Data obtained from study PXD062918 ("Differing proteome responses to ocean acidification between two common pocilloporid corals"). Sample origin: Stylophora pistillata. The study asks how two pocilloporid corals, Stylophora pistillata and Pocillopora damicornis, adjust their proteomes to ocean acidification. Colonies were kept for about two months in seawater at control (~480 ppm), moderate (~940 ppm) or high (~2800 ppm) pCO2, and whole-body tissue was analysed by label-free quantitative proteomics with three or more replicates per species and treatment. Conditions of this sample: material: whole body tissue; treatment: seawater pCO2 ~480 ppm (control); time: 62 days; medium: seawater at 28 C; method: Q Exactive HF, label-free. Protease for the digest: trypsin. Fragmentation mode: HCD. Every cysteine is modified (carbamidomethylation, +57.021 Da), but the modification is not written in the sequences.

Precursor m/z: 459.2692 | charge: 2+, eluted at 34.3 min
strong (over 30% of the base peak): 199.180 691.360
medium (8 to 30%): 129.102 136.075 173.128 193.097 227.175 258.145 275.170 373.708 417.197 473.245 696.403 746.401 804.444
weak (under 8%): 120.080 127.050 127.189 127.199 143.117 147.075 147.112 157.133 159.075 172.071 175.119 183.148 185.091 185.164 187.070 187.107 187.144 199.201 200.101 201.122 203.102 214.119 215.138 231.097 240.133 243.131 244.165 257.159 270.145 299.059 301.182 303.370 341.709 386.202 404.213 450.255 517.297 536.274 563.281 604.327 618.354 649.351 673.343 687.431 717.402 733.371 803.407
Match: IISSLEQK
Assignment confidence: tentative
Also possible: IISSIEQK (tentative)
Leucine and isoleucine cannot be told apart here.
Measured neutral mass: 916.524 Da
Assigned peaks for the leading candidate: 129.102 [y1-H2O] | 147.112 [y1] | 173.128 [int(IS-CO)] | 199.180 [a2] | 201.122 [int(IS)] | 215.138 [int(LE-CO)] | 227.175 [b2] | 243.131 [int(LE)] | 257.159 [y2-H2O] | 258.145 [y2-NH3] | 275.170 [y2] | 386.202 [y3-H2O] | 404.213 [y3] | 417.197 [int(SSLE)] | 517.297 [y4] | 604.327 [y5] | 673.343 [y6-H2O] | 691.360 [y6] | 804.444 [y7]